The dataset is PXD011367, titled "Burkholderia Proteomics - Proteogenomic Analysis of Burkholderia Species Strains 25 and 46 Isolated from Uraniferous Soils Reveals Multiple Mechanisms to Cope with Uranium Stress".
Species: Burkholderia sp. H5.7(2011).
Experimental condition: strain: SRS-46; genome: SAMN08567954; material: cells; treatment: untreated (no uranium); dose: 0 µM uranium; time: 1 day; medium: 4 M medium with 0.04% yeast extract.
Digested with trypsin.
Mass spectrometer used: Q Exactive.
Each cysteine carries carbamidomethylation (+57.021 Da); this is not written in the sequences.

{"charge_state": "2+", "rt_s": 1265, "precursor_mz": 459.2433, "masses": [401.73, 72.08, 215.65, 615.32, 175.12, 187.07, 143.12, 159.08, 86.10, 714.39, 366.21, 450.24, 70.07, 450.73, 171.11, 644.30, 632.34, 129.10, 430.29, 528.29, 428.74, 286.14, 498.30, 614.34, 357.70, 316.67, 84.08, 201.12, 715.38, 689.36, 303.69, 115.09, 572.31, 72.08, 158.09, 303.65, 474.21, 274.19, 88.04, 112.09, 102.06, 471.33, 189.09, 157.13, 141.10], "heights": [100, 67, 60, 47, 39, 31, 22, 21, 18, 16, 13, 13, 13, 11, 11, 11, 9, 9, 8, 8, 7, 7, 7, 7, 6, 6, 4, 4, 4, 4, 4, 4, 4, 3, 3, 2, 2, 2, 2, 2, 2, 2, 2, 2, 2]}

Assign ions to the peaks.
y1 (175.12), y2 (274.19), y3 (430.29), y5 (632.34), y5^2 (316.67), y6^2 (366.21), y7^2 (401.73), b2 (187.07), b3 (286.14), b6 (644.30), y1-17 (158.09), y4-17 (528.29), y5-18 (614.34), y5-17 (615.32), y6-17 (714.39), y6-17^2 (357.70), a1 (88.04), a2 (159.08), parent-18^2 (450.24), parent-17^2 (450.73), int. AV-28 (143.12), int. AV (171.11), V immonium (72.08), R-17 immonium (112.09)

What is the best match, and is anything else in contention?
{"DAVSDRVR": 0.99}